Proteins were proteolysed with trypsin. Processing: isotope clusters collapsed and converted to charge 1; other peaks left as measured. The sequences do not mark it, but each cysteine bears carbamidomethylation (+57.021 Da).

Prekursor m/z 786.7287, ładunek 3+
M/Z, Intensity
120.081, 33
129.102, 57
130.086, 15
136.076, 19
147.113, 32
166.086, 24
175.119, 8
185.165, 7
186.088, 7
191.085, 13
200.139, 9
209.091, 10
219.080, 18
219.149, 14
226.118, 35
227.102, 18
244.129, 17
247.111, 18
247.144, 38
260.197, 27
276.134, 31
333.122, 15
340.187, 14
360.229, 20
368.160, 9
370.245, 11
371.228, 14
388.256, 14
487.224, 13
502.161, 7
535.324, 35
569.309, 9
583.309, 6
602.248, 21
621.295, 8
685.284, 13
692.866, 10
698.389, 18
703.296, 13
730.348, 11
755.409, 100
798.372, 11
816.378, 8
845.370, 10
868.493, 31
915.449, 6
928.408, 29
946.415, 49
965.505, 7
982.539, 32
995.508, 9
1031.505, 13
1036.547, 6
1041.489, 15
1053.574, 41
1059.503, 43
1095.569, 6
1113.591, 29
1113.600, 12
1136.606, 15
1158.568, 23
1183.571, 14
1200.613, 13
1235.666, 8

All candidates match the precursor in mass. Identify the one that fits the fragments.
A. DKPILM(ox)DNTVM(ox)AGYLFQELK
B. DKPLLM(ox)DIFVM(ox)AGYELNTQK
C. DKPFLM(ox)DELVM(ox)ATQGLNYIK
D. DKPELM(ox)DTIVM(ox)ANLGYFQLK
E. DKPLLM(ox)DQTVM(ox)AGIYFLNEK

It is D, DKPELM(ox)DTIVM(ox)ANLGYFQLK.

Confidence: firm, 99%
Ion assignments: y1 (147.113); y2 (260.197); y3 (388.256); y4 (535.324); y5 (698.389); y6 (755.409); y7 (868.493); y8 (982.539); y9 (1053.574); y10 (1200.613); b2 (244.129); b5 (583.309); b6 (730.348); b7 (845.370); b8 (946.415); b9 (1059.503); b10 (1158.568); y1-H2O (129.102); y1-NH3 (130.086); y3-H2O (370.245); y3-NH3 (371.228); y8-NH3 (965.505); y9-NH3 (1036.547); y10-CH4SO (1136.606); b2-H2O (226.118); b2-NH3 (227.102); b8-H2O (928.408); b9-CH4SO (995.508); b9-H2O (1041.489); a9 (1031.505); internal-AN (186.088); internal-M(ox)A-CO (191.085); internal-M(ox)A (219.080); internal-VM(ox) (247.111); internal-FQ (276.134); internal-M(ox)AN (333.122); internal-PEL (340.187); internal-GYF (368.160); internal-PELM(ox) (487.224); internal-PELM(ox)D (602.248); internal-PELM(ox)DT (703.296); imm(F) (120.081); imm(Y) (136.076)